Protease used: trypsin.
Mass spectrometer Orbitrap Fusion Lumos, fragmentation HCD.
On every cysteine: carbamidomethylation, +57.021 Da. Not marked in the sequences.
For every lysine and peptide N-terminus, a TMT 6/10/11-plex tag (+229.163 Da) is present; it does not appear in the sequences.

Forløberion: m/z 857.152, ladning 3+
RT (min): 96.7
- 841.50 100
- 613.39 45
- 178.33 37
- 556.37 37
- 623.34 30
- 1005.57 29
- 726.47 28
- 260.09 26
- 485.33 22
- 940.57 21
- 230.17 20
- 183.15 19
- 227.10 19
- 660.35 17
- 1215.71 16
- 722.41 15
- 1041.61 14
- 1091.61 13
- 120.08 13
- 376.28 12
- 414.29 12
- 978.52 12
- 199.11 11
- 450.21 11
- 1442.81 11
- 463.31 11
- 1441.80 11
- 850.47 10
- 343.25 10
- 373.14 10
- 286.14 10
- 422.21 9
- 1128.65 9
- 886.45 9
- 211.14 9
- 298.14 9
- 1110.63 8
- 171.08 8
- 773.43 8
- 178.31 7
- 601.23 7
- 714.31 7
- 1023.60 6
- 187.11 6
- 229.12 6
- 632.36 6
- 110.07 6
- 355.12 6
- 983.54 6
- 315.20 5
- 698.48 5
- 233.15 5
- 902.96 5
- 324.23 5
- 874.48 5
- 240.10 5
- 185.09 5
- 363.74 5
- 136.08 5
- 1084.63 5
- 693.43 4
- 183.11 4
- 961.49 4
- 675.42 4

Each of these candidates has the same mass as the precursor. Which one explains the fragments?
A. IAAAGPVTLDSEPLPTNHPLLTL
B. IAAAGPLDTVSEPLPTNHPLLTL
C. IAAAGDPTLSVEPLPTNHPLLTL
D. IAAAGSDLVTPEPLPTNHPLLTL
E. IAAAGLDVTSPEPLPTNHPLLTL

E: IAAAGLDVTSPEPLPTNHPLLTL.

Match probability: 0.99
Ions assigned:
841.50 b_7
613.39 b_5
556.37 b_4
1005.57 y_9
726.47 b_6
485.33 b_3
940.57 b_8
230.17 tag ion
183.15 internal PL-CO
227.10 internal PE
660.35 internal PLPTNH
1215.71 y_11
1041.61 b_9
414.29 b_2
199.11 internal PT
450.21 internal PTNH
1442.81 y_13 13C
1441.80 y_13
343.25 b_1
286.14 internal GLD
1128.65 b_10
211.14 internal PL
1110.63 b_10-H2O
1023.60 b_9-H2O
229.12 internal LD
110.07 imm(H)
698.48 a_6
233.15 y_2
324.23 internal PLL
185.09 internal SP
693.43 y_6
675.42 y_6-H2O